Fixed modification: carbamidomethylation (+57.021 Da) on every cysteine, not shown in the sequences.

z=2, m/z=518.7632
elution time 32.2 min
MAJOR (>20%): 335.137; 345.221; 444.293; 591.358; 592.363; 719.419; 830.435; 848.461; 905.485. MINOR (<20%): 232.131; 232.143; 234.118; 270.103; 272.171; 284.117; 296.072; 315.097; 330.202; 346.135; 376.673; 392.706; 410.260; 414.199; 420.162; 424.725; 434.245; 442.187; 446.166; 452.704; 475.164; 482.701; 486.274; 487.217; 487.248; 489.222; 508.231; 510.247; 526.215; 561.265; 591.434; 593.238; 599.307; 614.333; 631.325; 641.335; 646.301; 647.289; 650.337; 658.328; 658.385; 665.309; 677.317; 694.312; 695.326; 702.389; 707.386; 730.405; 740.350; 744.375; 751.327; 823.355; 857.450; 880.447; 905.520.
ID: MGEQFVLGR (firm, 99%)
Modifications: none
Explained intensity: 48%
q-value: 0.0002
Protein's organism: Caulobacter vibrioides
Precursor neutral mass: 1035.512 Da
Cleavage: one end was not made by the enzyme
Stretches of unproven order: G8-R9
Annotated peaks:
y8+	905.485
y4+	444.293
y6+	719.419
y5+	591.358
y3+	345.221
y7+	848.461
b5+	593.238
y2+	232.143
b4+	446.166
p-NH3++	510.247
y6-NH3+	702.389

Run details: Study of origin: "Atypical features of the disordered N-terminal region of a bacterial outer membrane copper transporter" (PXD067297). The sample material stems from Caulobacter vibrioides NA1000. Conditions of this sample: strain: NA1000; medium: PYE. The enzyme used for digestion was trypsin. The instrument in this experiment was timsTOF Pro.